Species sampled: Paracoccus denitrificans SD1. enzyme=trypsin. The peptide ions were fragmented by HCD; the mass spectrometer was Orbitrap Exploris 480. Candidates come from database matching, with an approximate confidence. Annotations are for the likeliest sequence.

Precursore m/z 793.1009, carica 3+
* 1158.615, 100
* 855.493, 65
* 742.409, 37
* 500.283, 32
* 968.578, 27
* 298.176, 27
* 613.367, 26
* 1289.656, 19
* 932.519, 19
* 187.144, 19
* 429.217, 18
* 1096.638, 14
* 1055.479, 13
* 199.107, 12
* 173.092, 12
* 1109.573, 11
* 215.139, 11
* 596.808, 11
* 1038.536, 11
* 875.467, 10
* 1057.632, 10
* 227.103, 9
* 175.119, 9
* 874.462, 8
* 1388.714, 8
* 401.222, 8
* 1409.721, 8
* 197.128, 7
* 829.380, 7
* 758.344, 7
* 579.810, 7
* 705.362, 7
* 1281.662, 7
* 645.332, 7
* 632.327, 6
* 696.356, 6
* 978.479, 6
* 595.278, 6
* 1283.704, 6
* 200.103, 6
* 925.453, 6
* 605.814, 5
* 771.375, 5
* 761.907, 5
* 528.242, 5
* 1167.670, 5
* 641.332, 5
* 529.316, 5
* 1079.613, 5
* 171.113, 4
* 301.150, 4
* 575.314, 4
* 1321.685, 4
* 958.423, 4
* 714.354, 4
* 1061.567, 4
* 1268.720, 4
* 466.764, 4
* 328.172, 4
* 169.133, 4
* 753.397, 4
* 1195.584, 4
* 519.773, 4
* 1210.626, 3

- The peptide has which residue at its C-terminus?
  Arginine, written R.

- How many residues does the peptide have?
  Its length is 22 residues.

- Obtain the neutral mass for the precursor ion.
  By the relation M = (m/z − 1.00728) × 3, M is 2376.281 Da.

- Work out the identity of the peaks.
  175.119 y1 +R | 500.283 y4 +PVE | 613.367 y5 +L | 742.409 y6 +E | 855.493 y7 +I | 968.578 y8 +I | 1096.638 y9 +Q | 1167.670 y10 +A | 1268.720 y11 +T | 215.139 b2 +TI | 714.354 b6 | 771.375 b7 +G | 925.453 b9 +PG | 1038.536 b10 +L | 519.773 b10(2+) | 1109.573 b11 +A | 1210.626 b12 +T | 605.814 b12(2+) | 1281.662 b13 +A | 641.332 b13(2+) | 1409.721 b14 +Q | 705.362 b14(2+) | 761.907 b15(2+) +I | 1079.613 y9-NH3 | 197.128 b2-H2O | 596.808 b12-H2O(2+) | 632.327 b13-H2O(2+) | 753.397 b15-NH3(2+) | 874.462 b17-NH3(2+) | 187.144 a2 | 171.113 int(GL) | 173.092 int(AT) | 200.103 int(AQ) | 301.150 int(TAQ)

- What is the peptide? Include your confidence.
  TIYQHAGPGLATAQIIELPVER
Conf.: 99%
Likely interfering peptide: TPVMPEPIFITGER, 2+, precursor 793.92. Ions: 199.107 b2 | 298.176 b3 | 429.217 b4 | 575.314 y5 | 932.519 y8 | 1061.567 y9 | 1158.615 y10 | 1289.656 y11